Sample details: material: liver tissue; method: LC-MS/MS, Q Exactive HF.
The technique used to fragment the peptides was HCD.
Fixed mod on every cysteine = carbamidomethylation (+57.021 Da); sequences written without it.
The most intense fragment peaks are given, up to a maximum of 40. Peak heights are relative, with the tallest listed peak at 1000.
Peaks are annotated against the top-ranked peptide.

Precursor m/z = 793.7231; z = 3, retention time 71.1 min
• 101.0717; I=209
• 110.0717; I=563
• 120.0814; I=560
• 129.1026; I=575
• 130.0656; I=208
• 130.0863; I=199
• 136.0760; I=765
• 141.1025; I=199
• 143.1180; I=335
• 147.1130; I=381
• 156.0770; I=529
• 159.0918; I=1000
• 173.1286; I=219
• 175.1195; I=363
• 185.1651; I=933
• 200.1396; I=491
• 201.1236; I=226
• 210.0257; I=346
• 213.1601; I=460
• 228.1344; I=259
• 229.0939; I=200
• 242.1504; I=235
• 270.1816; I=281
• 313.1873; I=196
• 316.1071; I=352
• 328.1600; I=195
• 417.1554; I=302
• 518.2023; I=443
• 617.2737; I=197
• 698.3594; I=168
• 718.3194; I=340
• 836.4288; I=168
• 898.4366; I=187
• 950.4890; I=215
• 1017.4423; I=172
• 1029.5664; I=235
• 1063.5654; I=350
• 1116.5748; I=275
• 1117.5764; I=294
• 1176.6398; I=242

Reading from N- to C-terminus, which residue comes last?
H (histidine).

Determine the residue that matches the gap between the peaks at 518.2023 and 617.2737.
The step is 99.0714; valine (V) has residue mass 99.0684 and matches it.

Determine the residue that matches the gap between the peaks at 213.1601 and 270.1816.
Gap: 57.0215 | Match: glycine (G) | Residue mass: 57.0215

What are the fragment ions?
y1 +H	156.0770
y2 +C	316.1071
y3 +T	417.1554
y4 +T	518.2023
y5 +V	617.2737
y6 +T	718.3194
y9 +NNA	1017.4423
b2 +IV	213.1601
b3 +G	270.1816
b10	1063.5654
b11 +L	1176.6398
a2	185.1651
TV-28 internal	173.1286
TV internal	201.1236
VGA internal	228.1344
NN internal	229.0939
immonium H	110.0717
immonium W	159.0918

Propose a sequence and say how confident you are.
IVGAPM[Oxidation]HDLLLWNNATVTTCH 99%

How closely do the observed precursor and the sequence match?
Calculated m/z: 793.7243; error: -1.5 ppm.